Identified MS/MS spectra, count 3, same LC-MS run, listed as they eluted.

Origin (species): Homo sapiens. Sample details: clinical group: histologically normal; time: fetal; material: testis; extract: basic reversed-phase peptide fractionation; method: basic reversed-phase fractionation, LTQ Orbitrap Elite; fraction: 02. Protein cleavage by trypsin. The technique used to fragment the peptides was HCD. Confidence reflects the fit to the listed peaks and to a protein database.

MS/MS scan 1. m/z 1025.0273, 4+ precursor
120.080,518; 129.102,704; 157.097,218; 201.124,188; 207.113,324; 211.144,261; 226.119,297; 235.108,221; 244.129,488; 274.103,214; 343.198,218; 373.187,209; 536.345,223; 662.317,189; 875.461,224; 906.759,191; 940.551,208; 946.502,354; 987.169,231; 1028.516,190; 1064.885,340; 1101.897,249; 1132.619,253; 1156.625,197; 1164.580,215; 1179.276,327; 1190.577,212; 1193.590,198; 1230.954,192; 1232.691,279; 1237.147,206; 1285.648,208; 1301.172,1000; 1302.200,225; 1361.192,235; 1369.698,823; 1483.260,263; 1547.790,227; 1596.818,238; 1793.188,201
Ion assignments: 536.345 y4; 875.461 y7 +SHD; 946.502 y8 +A; 1156.625 y10 +PL; 1237.147 y23^2+; 1301.172 y25^2+ +GA; 1369.698 y26^2+ +H; 1483.260 y28^2+ +NI; 1596.818 y30^2+ +VQ; 1064.885 y30^3+; 157.097 b1 +(carb)-L; 244.129 b2 +S; 1361.192 y26-NH3^2+; 226.119 b2-H2O; 373.187 b3-H2O; 129.102 a1; 207.113 int SF-CO; 211.144 int PL; 235.108 int SF; 274.103 int GDT; 343.198 int TLQ; 120.080 imm. F
Assignment: (carb)-LSFGDTLQVQNIHGAFNALGGADRLTSNPLASHDYILK
P(correct): 90%
Chemical formula: C181H282N52O57
Theoretical neutral mass: 4096.0766 Da
Cleavages seen: 11 of 37
From protein: Endoplasmic reticulum-Golgi intermediate compartment protein 1 (ERGIC1, Q969X5)
Observed mass: 4096.080 Da
Stretches of unproven order: F3-Q8, V9-Q10, N11-I12, G14-A15, F16-N28, P29-L30, S32-D34, Y35-K38

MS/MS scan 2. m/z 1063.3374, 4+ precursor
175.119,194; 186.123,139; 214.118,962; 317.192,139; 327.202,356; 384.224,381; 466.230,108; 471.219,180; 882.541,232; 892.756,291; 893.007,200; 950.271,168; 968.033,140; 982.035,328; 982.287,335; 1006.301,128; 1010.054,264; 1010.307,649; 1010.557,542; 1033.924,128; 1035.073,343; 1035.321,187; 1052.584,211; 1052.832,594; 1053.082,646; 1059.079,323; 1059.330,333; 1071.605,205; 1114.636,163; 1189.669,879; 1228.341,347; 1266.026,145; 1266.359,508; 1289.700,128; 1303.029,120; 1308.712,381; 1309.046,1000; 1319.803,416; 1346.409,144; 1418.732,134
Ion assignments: 175.119 y1 +R; 317.192 y3 +AA; 882.541 y8; 1319.803 y12; 1071.605 y29^3+; 1189.669 y32^3+ +PEK; 1266.026 y34^3+ +ND; 1289.700 y35^3+ +A; 1308.712 y36^3+ +G; 1346.409 y37^3+ +L; 1010.054 y37^4+; 214.118 b2 +(carb)-AV; 327.202 b3 +L; 384.224 b4 +G; 186.123 a2; 1059.079 precursor-NH3^4+; 1010.307 y37^4+ iso1; 1010.557 y37^4+ iso2; 1059.330 precursor-NH3^4+ iso1; 1266.359 y34^3+ iso1; 1309.046 y36^3+ iso1
Assignment: (carb)-AVLGANDPEKNFLTTAIRPHGIFGPRDPQLVPILIEAAR
P(correct): 90%
Chemical formula: C192H309N55O54
Theoretical neutral mass: 4249.3124 Da
Cleavages seen: 10 of 38
From protein: Sterol-4-alpha-carboxylate 3-dehydrogenase, decarboxylating (NSDHL, Q15738)
Observed mass: 4249.320 Da
Stretches of unproven order: A1-V2, N6-D7, P8-K10, N11-D27, P28-V31, P32-E36

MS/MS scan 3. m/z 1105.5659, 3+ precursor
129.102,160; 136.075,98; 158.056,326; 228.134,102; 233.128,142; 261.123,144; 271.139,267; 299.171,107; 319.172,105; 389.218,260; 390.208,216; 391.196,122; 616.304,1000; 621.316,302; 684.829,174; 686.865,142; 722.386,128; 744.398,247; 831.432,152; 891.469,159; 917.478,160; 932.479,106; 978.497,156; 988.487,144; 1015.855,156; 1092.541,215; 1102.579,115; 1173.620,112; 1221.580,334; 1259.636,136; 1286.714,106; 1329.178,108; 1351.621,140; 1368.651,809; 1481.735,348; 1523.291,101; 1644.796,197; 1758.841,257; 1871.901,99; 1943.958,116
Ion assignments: 319.172 y3 +GSR; 390.208 y4 +A; 616.304 y6 +PE; 744.398 y7 +K; 891.469 y8 +F; 978.497 y9 +S; 1092.541 y10 +N; 1221.580 y11 +E; 1368.651 y12 +F; 684.829 y12^2+; 1481.735 y13 +I; 1644.796 y14 +Y; 1758.841 y15 +N; 158.056 b1 +(carb)-N; 271.139 b2 +L; 988.487 b9; 1259.636 b12 +LTG; 686.865 b13^2+ +L; 722.386 b14^2+ +A; 917.478 b17^2+ +LNY; 1351.621 y12-NH3; 621.316 b12-H2O^2+; 228.134 int LN; 233.128 int PY-CO; 261.123 int PY; 299.171 int ALN; 389.218 int PYK; 391.196 int LNY; 136.075 imm. Y
Assignment: (carb)-NLPYKGGNTLTGLALNYIFENSFKPEAGSR
P(correct): 99%
Chemical formula: C149H228N40O46
Theoretical neutral mass: 3313.6731 Da
Cleavages seen: 18 of 29
From protein: Collagen alpha-1(XIV) chain (COL14A1, Q05707)
Observed mass: 3313.676 Da
Stretches of unproven order: P3-T9, L10-G12, P25-E26, G28-R30